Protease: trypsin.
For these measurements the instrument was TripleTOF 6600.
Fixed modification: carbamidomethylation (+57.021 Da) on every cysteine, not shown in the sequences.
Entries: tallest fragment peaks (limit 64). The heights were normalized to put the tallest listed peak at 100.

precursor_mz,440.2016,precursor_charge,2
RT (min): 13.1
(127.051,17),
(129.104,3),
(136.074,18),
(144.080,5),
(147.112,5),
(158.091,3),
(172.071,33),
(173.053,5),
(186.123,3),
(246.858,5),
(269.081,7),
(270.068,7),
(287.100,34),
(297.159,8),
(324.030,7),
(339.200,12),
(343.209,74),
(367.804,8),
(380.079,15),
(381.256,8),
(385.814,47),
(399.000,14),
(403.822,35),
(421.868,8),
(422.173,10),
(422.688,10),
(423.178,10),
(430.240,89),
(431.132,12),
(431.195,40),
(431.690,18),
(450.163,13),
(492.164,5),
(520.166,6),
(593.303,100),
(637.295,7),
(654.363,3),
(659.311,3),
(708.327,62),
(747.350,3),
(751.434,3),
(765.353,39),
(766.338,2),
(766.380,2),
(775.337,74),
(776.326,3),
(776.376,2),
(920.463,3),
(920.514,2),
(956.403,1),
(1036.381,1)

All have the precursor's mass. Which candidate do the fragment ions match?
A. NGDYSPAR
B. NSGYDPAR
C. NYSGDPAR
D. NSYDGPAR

Answer: A

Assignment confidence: almost certain
Interpreted peaks: 136.074 immonium Y; 158.091 y1-NH3; 172.071 b2; 270.068 b3-NH3; 287.100 b3; 297.159 y5++; 343.209 y3; 430.240 y4; 431.195 prec-H2O++; 431.690 prec-NH3++; 450.163 b4; 520.166 b5-NH3; 593.303 y5; 708.327 y6; 747.350 y7-H2O; 765.353 y7